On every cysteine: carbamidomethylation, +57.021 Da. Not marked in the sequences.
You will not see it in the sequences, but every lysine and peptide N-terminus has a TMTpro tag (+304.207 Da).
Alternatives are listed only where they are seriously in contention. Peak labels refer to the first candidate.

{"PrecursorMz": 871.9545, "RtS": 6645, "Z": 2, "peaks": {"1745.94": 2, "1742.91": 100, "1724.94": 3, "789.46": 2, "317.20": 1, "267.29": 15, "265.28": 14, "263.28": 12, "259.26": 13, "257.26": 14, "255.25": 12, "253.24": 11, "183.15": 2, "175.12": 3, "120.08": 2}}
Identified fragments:
| m/z | ion |
|---|---|
| 120.08 | immonium F |
| 175.12 | y1 |
| 789.46 | y7 |
| 1742.91 | prec |
Potential peptides:
- TATSCEPLASVFR (toss-up, 60%)
Measured neutral mass: 1741.894 Da

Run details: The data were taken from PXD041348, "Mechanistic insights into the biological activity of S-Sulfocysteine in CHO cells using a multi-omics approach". Sample organism: Cricetulus griseus. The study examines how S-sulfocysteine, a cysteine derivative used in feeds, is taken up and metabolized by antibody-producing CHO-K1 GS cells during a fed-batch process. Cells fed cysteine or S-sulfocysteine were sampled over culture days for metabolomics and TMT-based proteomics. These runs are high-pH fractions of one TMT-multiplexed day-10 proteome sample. Conditions of this sample: run type: fraction series; strain: CHO-K1 GS; material: cells; extract: tryptic peptides, high pH reversed-phase fraction; fraction: fraction 3. Digestion was done with trypsin. Note that the instrument was timsTOF Pro.